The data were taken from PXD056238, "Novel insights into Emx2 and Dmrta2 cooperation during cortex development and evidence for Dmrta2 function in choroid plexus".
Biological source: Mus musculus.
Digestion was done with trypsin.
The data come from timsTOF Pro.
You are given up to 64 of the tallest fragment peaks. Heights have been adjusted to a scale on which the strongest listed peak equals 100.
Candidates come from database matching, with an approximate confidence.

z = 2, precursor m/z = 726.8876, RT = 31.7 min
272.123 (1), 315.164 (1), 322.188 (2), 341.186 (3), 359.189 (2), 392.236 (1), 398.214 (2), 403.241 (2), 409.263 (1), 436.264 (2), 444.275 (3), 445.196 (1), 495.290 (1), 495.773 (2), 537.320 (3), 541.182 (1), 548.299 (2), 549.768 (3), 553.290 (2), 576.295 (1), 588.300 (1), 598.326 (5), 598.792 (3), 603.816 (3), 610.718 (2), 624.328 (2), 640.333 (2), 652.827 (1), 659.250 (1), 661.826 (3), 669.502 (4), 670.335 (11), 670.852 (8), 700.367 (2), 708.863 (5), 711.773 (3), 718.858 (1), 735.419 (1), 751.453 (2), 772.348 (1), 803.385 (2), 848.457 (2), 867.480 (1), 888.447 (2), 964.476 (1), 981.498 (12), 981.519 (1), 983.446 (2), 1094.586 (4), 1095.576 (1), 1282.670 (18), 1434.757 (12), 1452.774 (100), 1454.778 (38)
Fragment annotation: {"y2": 322.188, "y4": 537.320, "y6": 751.453, "y8": 981.498, "y9": 1094.586, "y10^2": 598.326, "y11": 1282.670, "y12^2": 670.335, "b4": 359.189, "b8": 803.385, "y7-18": 848.457, "y8-17": 964.476, "y12-17^2": 661.826, "b4-18": 341.186, "parent": 1452.774, "int TIDD": 445.196}
Assignment: IGSTIDDTISKFR (0.99)
Mods: none; Calculated mass: 1451.7620 Da; Error: -0.9 ppm; Explained intensity: 57%; Cleavages seen: 9 of 12; Organism: Mus musculus; Neutral mass: 1451.761 Da; Order taken from the database: S10-K11, F12-R13